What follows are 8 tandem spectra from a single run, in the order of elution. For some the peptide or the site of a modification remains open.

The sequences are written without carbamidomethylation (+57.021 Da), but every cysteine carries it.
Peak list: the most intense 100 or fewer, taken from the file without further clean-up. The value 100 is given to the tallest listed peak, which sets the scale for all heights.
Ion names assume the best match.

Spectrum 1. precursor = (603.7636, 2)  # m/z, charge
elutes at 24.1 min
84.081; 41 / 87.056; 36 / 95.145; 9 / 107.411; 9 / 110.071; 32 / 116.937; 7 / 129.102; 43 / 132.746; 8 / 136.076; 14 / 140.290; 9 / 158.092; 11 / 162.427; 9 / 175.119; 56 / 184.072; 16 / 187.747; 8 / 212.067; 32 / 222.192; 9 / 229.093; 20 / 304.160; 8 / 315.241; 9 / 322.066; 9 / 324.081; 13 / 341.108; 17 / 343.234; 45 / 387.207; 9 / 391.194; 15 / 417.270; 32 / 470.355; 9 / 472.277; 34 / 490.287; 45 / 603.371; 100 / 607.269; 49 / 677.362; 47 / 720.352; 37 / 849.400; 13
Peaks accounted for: 175.119 y1 +R; 304.160 y2 +E; 391.194 y3 +S; 607.269 y5 +SE; 720.352 y6 +L; 849.400 y7 +E; 229.093 b2 +NN; 158.092 y1-NH3; 212.067 b2-NH3; 341.108 b3-NH3; 87.056 a1
Candidate sequences:
  NNEELSESER (0.99)

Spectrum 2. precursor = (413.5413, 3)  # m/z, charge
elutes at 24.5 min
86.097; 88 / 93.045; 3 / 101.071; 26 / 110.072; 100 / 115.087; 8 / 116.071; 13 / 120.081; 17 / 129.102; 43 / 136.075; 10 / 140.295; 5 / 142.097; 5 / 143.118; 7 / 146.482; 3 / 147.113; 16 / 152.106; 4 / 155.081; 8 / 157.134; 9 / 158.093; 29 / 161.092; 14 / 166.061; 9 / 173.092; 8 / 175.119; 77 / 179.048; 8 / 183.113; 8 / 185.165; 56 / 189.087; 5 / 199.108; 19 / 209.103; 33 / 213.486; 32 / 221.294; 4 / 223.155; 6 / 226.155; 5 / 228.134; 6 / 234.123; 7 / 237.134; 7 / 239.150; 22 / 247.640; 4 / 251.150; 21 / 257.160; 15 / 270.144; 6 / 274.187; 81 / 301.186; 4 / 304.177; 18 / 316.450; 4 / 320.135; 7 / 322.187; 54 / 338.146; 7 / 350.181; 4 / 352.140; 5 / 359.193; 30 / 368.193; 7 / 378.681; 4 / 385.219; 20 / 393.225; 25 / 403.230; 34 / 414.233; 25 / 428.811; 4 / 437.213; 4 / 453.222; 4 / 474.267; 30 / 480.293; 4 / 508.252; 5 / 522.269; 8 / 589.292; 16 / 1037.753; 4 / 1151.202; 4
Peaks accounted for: 175.119 y1 +R; 274.187 y2 +V; 403.230 y3 +E; 474.267 y4 +A; 589.292 y5 +D; 322.187 b3 +ALH; 393.225 b4 +A; 522.269 b5 +E; 158.093 y1-NH3; 257.160 y2-NH3; 385.219 y3-H2O; 304.177 b3-H2O; 157.134 a2; 209.103 int(HA); 223.155 int(LH-CO); 251.150 int(LH); 320.135 int(HAE-H2O); 338.146 int(HAE); 86.097 imm(L/I); 101.071 imm(Q); 110.072 imm(H)
Candidate sequences:
  ALHAEQDAEVR (0.99)

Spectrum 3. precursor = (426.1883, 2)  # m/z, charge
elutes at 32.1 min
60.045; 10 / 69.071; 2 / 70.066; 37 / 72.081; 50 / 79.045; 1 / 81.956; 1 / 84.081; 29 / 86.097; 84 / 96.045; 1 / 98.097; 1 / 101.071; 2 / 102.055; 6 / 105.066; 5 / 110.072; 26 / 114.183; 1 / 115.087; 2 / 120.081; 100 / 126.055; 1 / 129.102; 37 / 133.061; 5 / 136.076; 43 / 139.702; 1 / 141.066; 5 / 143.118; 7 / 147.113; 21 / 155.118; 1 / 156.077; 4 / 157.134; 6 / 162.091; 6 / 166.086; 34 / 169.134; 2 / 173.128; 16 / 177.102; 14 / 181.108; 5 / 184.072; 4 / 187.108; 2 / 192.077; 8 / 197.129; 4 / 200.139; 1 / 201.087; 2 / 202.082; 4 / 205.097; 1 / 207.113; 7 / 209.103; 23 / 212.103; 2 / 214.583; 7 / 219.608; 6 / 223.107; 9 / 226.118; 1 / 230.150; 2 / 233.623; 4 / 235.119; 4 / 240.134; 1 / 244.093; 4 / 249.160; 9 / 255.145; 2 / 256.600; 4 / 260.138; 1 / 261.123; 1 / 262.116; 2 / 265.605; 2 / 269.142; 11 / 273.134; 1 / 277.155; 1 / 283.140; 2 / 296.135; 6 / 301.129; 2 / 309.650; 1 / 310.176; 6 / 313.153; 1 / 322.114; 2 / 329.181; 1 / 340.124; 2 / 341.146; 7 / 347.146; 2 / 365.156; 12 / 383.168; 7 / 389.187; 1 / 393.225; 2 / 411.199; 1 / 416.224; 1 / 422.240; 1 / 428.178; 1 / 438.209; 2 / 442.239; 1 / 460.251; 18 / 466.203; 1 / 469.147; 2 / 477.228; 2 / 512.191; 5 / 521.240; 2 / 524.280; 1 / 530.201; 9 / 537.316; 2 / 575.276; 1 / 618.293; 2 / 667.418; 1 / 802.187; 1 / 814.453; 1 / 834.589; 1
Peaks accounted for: 166.086 y1 +F; 223.107 y2 +G; 209.103 b2 +AH; 296.135 b3 +S; 383.168 b4 +S; 530.201 b5 +M(ox); 265.605 b5++; 205.097 y2-H2O; 365.156 b4-H2O; 466.203 b5-CH4SO; 512.191 b5-H2O; 256.600 b5-H2O++; 181.108 a2; 60.045 imm(S); 72.081 imm(V); 110.072 imm(H); 120.081 imm(F)
Candidate sequences:
  AHSSM(ox)VGF (0.99)

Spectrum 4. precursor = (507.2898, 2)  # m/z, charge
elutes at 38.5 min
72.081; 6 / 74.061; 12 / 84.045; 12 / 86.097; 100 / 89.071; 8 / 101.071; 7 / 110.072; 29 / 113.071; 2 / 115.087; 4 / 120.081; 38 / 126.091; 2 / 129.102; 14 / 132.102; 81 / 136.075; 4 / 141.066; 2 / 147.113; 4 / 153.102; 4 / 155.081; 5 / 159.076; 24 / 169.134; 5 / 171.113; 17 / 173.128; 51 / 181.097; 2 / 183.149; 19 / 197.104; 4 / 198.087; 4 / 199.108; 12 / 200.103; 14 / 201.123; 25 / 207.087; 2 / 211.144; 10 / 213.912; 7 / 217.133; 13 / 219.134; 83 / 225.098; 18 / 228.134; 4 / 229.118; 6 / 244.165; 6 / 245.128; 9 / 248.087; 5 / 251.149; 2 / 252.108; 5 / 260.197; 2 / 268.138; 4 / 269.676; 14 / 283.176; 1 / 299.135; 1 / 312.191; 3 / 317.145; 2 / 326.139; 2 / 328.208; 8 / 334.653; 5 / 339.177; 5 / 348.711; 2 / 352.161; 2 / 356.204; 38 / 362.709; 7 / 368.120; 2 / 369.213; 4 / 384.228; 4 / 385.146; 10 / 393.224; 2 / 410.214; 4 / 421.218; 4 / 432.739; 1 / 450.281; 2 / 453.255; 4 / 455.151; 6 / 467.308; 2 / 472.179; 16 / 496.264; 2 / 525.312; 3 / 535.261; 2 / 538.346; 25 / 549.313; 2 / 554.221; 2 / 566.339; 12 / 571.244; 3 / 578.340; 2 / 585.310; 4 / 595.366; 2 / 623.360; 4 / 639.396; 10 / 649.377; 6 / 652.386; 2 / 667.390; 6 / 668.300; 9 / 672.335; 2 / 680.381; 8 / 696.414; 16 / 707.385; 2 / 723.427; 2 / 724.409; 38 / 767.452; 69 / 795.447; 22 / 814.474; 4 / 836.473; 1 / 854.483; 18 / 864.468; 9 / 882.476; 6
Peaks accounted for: 132.102 y1 +L; 219.134 y2 +S; 814.474 y8; 200.103 b2 +AQ; 356.204 b3 +R; 453.255 b4 +P; 566.339 b5 +I; 667.390 b6 +T; 724.409 b7 +G; 362.709 b7++; 795.447 b8 +A; 882.476 b9 +S; 201.123 y2-H2O; 339.177 b3-NH3; 549.313 b5-NH3; 649.377 b6-H2O; 707.385 b7-NH3; 864.468 b9-H2O; 432.739 b9-H2O++; 328.208 a3; 538.346 a5; 639.396 a6; 696.414 a7; 767.452 a8; 854.483 a9; 141.066 int(TG-H2O); 159.076 int(TG); 183.149 int(PI-CO); 211.144 int(PI); 312.191 int(PIT); 317.145 int(TGAS); 369.213 int(PITG); 74.061 imm(T); 84.045 imm(Q-NH3); 86.097 imm(L/I); 101.071 imm(Q)
Candidate sequences:
  AQRPITGASL (0.99)

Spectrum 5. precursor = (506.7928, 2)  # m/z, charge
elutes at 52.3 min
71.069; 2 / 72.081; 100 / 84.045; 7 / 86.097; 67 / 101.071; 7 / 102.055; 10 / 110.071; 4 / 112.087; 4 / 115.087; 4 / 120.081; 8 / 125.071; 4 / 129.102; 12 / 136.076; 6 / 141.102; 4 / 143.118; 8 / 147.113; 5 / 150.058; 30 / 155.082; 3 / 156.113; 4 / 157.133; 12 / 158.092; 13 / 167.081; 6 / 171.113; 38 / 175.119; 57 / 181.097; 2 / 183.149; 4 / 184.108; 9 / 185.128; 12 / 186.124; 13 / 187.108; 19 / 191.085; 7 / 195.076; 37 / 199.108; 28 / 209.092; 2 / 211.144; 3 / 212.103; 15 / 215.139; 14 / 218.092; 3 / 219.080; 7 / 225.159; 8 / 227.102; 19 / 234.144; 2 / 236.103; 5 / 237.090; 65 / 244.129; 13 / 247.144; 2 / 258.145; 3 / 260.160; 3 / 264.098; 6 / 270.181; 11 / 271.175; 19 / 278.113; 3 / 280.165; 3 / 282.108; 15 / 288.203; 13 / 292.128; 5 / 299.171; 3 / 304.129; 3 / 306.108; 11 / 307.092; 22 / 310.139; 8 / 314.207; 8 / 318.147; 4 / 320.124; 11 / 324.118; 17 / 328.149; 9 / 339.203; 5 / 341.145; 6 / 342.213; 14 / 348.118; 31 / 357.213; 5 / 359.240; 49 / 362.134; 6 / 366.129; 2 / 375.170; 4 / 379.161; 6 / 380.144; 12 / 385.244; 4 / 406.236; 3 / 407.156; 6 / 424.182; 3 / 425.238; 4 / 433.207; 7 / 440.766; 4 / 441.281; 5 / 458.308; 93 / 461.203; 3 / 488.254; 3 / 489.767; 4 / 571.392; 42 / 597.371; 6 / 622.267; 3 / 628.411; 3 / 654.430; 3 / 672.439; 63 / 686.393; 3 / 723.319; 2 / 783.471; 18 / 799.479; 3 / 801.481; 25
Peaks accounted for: 175.119 y1 +R; 288.203 y2 +L; 359.240 y3 +A; 458.308 y4 +V; 571.392 y5 +L; 672.439 y6 +T; 801.481 y7 +E; 212.103 b2 +NP; 341.145 b3 +E; 158.092 y1-NH3; 271.175 y2-NH3; 342.213 y3-NH3; 441.281 y4-NH3; 654.430 y6-H2O; 783.471 y7-H2O; 440.766 y8-H2O++; 195.076 b2-NH3; 324.118 b3-NH3; 424.182 b4-H2O; 184.108 a2; 143.118 int(VA-CO); 157.133 int(AL-CO); 171.113 int(VA); 185.128 int(AL); 199.108 int(PE-CO); 209.092 int(PE-H2O); 215.139 int(TL); 227.102 int(PE); 310.139 int(PET-H2O); 314.207 int(TLV); 328.149 int(PET); 385.244 int(TLVA); 72.081 imm(V); 84.045 imm(E-H2O); 86.097 imm(L/I); 102.055 imm(E); 112.087 imm(R-NH3)
Candidate sequences:
  NPETLVALR (0.99)

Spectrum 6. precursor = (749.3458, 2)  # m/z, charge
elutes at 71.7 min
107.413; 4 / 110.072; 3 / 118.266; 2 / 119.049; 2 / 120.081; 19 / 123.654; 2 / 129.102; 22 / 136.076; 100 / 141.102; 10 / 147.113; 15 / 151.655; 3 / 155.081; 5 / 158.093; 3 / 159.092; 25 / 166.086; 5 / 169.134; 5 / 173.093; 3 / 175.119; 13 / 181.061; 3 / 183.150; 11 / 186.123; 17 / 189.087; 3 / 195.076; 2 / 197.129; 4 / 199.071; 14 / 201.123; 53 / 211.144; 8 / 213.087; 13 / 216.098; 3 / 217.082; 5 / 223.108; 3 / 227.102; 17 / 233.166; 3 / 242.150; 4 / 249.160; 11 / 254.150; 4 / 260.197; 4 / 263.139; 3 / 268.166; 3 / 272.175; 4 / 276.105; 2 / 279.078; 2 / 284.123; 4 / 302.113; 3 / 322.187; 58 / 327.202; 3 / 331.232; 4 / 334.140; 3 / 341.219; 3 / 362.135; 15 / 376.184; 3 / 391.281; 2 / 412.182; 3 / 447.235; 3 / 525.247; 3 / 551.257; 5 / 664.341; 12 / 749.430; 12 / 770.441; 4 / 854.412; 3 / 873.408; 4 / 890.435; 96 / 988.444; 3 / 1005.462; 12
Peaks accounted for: 175.119 y1 +R; 322.187 y2 +F; 551.257 y4 +ND; 664.341 y5 +I; 890.435 y7 +PE; 1005.462 y8 +D; 217.082 b2 +ES; 158.093 y1-NH3; 873.408 y7-NH3; 988.444 y8-NH3; 199.071 b2-H2O; 362.135 b3-H2O; 189.087 a2; 213.087 int(DP); 227.102 int(PE); 120.081 imm(F); 136.076 imm(Y)
Candidate sequences:
  ESYIDPEINDFR (0.99)

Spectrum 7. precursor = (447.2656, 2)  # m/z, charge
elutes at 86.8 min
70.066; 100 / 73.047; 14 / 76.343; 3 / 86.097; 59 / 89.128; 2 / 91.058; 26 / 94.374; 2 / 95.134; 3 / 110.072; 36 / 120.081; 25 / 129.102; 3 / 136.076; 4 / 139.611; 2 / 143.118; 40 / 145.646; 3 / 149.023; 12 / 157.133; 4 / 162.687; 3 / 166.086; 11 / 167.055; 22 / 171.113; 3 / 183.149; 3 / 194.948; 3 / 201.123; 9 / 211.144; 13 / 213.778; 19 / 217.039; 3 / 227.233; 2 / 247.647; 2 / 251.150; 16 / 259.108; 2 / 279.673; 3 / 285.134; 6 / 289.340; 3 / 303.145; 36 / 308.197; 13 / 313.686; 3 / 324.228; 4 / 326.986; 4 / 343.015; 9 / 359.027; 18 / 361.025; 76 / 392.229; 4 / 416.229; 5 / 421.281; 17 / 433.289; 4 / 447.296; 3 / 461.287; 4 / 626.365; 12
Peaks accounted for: 166.086 y1 +F; 303.145 y2 +H; 416.229 y3 +L; 626.365 y5 +PL; 313.686 y5++; 171.113 b2 +GL; 285.134 y2-H2O; 143.118 a2; 183.149 int(LP-CO); 211.144 int(LP); 251.150 int(LH); 308.197 int(LPP); 324.228 int(PLL); 421.281 int(LPPL); 461.287 int(PLLH); 70.066 imm(P); 86.097 imm(L/I); 110.072 imm(H); 120.081 imm(F)
Candidate sequences:
  GLPPLLHF (0.65)

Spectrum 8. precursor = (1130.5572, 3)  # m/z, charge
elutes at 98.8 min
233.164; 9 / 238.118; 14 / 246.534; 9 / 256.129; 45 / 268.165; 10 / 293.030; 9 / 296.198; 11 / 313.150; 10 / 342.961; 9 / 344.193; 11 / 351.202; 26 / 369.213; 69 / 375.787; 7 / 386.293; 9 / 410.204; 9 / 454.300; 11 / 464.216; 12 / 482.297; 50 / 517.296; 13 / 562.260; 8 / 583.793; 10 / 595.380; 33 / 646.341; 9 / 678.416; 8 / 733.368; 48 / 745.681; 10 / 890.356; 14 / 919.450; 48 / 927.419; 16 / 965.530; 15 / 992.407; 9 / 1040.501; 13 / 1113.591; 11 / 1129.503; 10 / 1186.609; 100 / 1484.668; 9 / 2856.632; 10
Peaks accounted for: 517.296 y4; 646.341 y5 +E; 733.368 y6 +S; 919.450 y7 +W; 1186.609 y10 +PGI; 256.129 b3 +PGT; 369.213 b4 +L; 482.297 b5 +I; 595.380 b6 +I; 238.118 b3-H2O; 351.202 b4-H2O; 678.416 b7-H2O; 965.530 b10-H2O; 454.300 a5; 268.165 int(PGI); 313.150 int(SPQ); 410.204 int(PSPQ)
Candidate sequences:
  PGTLIITEGTFPSPQSGGYDNAPGIWSEEQIK (0.90)

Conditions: The sample is from Saccharomyces cerevisiae. Experimental condition: medium: YPD. Proteins were subjected to digestion with trypsin. The instrument was Q Exactive HF.